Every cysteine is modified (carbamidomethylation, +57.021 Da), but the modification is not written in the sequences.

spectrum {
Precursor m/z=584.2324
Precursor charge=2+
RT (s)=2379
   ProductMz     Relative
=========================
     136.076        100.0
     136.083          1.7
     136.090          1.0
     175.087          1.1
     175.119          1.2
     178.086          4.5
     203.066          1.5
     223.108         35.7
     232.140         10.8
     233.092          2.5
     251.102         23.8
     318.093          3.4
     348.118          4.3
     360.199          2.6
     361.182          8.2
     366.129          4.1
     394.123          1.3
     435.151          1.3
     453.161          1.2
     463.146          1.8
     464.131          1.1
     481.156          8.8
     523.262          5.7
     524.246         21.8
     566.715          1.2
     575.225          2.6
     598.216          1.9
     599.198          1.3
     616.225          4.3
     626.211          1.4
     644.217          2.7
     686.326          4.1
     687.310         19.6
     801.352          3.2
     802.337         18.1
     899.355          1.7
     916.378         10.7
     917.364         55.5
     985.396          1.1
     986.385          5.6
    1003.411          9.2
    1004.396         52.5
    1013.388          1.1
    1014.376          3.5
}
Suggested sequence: YSDDYYQ[+0.9840]GR
Assignment confidence: secure, 98%
Modified residues: deamidation on Q7
Theoretical neutral mass: 1166.4516 Da
Precursor mass error: -1.2 ppm
Bonds covered: 8 of 8
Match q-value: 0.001
Protein: Pre-mRNA-splicing factor cwf28 (cwf28, O43031)
Taxon: Schizosaccharomyces pombe
Residues whose order the peaks leave open: none
Ions assigned: {"136.076": "imm Y", "175.119": "y(1)", "203.066": "internal SD", "223.108": "a(2)", "232.140": "y(2)", "233.092": "b(2)-H2O", "251.102": "b(2)", "318.093": "internal SDD", "348.118": "b(3)-H2O", "361.182": "y(3)", "366.129": "b(3)", "394.123": "internal DDY", "453.161": "a(4)", "463.146": "b(4)-H2O", "481.156": "b(4)", "524.246": "y(4)", "575.225": "parent-H2O++", "616.225": "a(5)", "626.211": "b(5)-H2O", "644.217": "b(5)", "687.310": "y(5)", "802.337": "y(6)", "899.355": "y(7)-H2O", "917.364": "y(7)", "986.385": "y(8)-H2O", "1004.396": "y(8)"}

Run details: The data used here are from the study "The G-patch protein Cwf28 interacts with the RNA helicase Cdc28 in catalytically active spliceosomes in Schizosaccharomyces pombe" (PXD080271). Sample organism: Schizosaccharomyces pombe. Conditions of this sample: strain: h- cwf28-TAP::KanMX4; genotype: Cwf28 C-terminally TAP-tagged; material: tandem affinity purification eluate from cells; treatment: bait: Cwf28-TAP; medium: YE + 5S, 32 °C; extract: tandem affinity purification, tryptic digest. Enzyme used for proteolysis: trypsin. Spectra were acquired by HCD fragmentation; the instrument was LTQ Orbitrap Elite.